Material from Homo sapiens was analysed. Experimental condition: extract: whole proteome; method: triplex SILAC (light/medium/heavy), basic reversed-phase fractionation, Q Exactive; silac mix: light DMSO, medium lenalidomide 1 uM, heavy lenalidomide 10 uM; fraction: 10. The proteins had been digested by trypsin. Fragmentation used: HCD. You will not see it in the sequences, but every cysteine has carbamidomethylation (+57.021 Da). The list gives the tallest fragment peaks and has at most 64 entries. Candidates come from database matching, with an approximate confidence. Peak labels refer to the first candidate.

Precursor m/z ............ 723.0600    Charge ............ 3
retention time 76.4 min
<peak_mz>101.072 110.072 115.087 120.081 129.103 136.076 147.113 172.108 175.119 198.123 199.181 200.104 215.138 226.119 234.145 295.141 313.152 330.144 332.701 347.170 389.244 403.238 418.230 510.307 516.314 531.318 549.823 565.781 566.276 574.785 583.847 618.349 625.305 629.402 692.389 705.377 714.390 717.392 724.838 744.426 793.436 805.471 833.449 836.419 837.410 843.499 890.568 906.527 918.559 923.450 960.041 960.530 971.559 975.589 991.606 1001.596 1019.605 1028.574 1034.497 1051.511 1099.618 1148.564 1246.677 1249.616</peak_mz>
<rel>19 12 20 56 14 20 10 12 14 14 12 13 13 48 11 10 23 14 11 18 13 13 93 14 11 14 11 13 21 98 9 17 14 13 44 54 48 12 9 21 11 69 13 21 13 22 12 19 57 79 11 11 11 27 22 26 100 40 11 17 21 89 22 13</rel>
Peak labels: 1019.61 b8 | 574.79 y11(2+) | 418.23 y4 | 1148.56 y11 | 923.45 y9 | 805.47 b6 | 918.56 b7 | 120.08 Imm-F | 705.38 y7 | 226.12 internal PQ | 692.39 b5 | 1001.60 b8-18 | 313.15 internal PQS | 991.61 a8 | 836.42 y8 | 566.28 y11-17(2+) | 101.07 Imm-Q | 618.35 y6 | 1051.51 y10 | 198.12 internal PQ-28 | 531.32 y5 | 129.10 y1-18 | 625.31 y12(2+) | 510.31 b8(2+) | 1249.62 y12 | 403.24 b6(2+) | 215.14 internal LT | 565.78 y11-18(2+) | 717.39 precursor-17(3+) | 890.57 a7 | 234.15 y2 | 549.82 b9-18(2+) | 295.14 internal PQS-18 | 147.11 y1
Call: FRQFILLTPQSMSSLPSSK (prob. 99%)
Modified residues: none
Chemical formula: C98H159N25O28S
Calculated mass: 2166.1507 Da
Mass error: +3.4 ppm
Share of listed intensity explained: 69%
Protein: Structural maintenance of chromosomes protein 6 (SMC6, Q96SB8)
Residues: 1042-1060
Protein's organism: Homo sapiens
Precursor neutral mass: 2166.158 Da
Residues the ladder does not order: F1-I5, P16-S17